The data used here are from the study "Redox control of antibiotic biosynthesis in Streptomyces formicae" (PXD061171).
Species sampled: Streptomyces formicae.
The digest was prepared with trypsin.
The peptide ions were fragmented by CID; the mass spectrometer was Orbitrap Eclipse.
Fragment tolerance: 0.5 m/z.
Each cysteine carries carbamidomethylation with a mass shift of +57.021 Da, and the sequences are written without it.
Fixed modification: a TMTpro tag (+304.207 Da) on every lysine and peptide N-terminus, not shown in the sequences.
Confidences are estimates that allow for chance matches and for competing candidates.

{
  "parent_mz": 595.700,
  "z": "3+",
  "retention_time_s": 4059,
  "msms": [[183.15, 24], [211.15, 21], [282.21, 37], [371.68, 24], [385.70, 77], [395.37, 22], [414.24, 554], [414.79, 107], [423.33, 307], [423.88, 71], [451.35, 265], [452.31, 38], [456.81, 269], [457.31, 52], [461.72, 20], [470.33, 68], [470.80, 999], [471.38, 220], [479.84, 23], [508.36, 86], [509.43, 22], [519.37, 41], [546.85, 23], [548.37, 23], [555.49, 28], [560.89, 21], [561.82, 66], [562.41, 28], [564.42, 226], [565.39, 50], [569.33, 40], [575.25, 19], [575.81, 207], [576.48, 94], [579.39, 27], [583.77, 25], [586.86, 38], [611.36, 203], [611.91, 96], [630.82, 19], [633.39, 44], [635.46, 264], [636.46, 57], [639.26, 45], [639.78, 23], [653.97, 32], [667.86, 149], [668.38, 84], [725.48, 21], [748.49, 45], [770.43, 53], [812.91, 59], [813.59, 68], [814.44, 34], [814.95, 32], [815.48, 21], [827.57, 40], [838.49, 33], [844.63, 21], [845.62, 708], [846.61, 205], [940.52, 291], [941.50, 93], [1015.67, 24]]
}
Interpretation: AQEHGLPIAIK
Match probability: 99%
PTMs: only the fixed ones; Formula: C69[13C]14H139N17[15N]4O21; Explained intensity: 71%; Cleavages seen: 8 of 10; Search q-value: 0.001; Protein match: biotin carboxylase (KY5_5057c, A0A291QF60); Protein positions: 147-157; Taxon: Streptomyces formicae; Observed mass: 1784.078 Da; Order not shown by the fragments: A1-E3
Explained peaks: y1+ = 451.35, y2+ = 564.42, y3+ = 635.46, y4+ = 748.49, y5+ = 845.62, y5++ = 423.33, y6++ = 479.84, y7+ = 1015.67, y7++ = 508.36, b3+ = 633.39, b4+ = 770.43, b4++ = 385.70, b5++ = 414.24, b6+ = 940.52, b6++ = 470.80, b7++ = 519.37, b8++ = 575.81, b9++ = 611.36, b10++ = 667.86, y1+ 13C = 452.31, y2+ 13C = 565.39, y3+ 13C = 636.46, y5+ 13C = 846.61, b6+ 13C = 941.50